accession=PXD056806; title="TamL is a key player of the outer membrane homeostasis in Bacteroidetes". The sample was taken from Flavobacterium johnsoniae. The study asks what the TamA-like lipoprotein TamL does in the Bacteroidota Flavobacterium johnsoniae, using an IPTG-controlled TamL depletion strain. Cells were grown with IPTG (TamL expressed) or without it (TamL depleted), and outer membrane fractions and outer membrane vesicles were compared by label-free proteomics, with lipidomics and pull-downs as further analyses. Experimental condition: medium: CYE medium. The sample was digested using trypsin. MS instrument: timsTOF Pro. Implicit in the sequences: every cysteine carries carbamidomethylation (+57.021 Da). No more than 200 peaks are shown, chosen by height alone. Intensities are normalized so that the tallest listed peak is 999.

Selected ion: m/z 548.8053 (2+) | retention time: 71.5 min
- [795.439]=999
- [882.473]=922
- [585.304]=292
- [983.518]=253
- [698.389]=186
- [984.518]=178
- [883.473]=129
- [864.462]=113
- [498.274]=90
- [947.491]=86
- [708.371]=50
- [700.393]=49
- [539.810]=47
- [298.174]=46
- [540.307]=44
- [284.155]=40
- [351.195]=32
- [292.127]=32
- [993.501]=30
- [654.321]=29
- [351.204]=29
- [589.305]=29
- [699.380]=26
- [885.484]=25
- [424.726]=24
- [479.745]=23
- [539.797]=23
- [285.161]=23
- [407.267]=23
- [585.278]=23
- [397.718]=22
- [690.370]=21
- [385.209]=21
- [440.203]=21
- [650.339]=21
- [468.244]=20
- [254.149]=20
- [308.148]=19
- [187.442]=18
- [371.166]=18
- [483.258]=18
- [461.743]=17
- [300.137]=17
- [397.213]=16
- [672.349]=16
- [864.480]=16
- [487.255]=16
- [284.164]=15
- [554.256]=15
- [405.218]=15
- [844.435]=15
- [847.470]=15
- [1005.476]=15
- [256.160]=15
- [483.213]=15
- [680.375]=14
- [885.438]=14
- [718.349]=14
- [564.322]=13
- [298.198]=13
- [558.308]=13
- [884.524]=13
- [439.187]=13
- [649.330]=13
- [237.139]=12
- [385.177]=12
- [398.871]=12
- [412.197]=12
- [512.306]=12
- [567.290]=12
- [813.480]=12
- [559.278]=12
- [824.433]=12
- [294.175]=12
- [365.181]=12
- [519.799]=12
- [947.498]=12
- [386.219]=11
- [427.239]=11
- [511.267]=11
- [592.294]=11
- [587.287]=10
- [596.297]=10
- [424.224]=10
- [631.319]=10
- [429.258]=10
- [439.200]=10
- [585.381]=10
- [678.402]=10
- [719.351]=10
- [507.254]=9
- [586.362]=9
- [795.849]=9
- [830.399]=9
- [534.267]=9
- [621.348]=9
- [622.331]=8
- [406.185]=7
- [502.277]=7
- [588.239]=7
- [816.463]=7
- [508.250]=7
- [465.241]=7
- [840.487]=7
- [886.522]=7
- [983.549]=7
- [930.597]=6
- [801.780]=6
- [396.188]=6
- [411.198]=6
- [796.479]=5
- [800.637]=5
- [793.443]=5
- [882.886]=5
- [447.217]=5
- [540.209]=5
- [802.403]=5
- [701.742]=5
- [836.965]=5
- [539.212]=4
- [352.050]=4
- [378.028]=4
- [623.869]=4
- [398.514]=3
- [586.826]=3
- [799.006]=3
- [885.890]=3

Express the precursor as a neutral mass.
(m/z − 1.00728) × 2 = 1095.596 Da.

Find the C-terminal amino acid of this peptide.
Residue: lysine (K).

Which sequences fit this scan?
* LTSPLSFGFK	very high, 99%

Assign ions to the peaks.
y7 (795.439); y8 (882.473); y5 (585.304); y9 (983.518); y6 (698.389); y9 isotope (984.518); y8 isotope (883.473); y8-H2O (864.462); y4 (498.274); int. SPL (298.174); y5-H2O^2+ (284.155); int. SFG (292.127); y3 (351.204); precursor-H2O^2+ (539.797); int. SPLS (385.209); y9-H2O^2+ (483.258); b3-H2O (284.164); y6-H2O (680.375); b5 (512.306); y5-H2O (567.290); int. SFGF (439.200)